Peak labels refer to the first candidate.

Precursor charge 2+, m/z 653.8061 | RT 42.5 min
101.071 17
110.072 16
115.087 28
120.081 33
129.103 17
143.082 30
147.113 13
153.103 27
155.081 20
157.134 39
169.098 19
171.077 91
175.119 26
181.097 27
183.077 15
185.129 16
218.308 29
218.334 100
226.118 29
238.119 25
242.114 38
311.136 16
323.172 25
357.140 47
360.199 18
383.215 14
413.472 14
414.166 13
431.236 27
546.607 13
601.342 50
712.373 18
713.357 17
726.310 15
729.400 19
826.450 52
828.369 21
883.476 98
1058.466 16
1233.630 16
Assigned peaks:
| m/z | ion |
|---|---|
| 175.119 | y_1 +R |
| 383.215 | y_3 +HA |
| 713.357 | y_6 +C(+57.02)GI |
| 185.129 | b_2 +AI |
| 157.134 | a_2 |
| 110.072 | imm H |
| 120.081 | imm F |
Hits:
1) AIFM(+15.99)DC(+57.02)GIHAR 99%
Chemical formula: C55H87N17O16S2
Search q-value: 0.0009
Protein: Mast cell carboxypeptidase A (Cpa3, P15089)
Observed mass: 1305.598 Da
Order not shown by the fragments: A1-I2, F3-D5, C6-I8, H9-A10

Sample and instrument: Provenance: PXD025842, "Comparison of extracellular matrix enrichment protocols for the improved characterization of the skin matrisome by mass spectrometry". The sample was prepared from Mus musculus. Experimental condition: material: back skin; extract: enzymatic decellularization (phospholipase A2). Digest: trypsin. Analysis was carried out on Q Exactive HF.